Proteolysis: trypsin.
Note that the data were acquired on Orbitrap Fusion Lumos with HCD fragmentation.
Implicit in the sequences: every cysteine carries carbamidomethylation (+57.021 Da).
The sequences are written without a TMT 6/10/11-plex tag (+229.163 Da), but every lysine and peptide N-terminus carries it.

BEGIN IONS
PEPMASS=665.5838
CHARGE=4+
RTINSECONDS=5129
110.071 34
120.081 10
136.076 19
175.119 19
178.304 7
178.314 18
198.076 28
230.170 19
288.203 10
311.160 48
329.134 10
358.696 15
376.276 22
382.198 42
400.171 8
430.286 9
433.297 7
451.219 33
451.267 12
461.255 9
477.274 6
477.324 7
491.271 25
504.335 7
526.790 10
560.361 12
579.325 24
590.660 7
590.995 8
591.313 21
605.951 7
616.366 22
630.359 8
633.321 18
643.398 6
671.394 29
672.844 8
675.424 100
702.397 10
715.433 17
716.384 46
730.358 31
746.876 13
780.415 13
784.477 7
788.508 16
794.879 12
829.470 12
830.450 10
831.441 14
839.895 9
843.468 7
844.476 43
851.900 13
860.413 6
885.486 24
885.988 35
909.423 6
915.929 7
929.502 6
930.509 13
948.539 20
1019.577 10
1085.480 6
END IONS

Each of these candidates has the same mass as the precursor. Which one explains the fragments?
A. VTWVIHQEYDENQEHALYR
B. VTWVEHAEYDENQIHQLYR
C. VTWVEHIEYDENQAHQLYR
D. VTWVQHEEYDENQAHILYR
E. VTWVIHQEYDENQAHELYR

B: VTWVEHAEYDENQIHQLYR.

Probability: 0.99
Fragment annotation:
y1: 175.119
y3: 451.267
y4: 579.325
y5: 716.384
y5(2+): 358.696
y6: 829.470
y13(2+): 839.895
y14(3+): 605.951
b2: 430.286
b3: 616.366
b4: 715.433
b5: 844.476
b6(2+): 491.271
b7(2+): 526.790
b8(2+): 591.313
b9(2+): 672.844
b10(2+): 730.358
b11(2+): 794.879
b12(2+): 851.900
b13(2+): 915.929
imm H: 110.071
imm Y: 136.076
tag ion: 230.170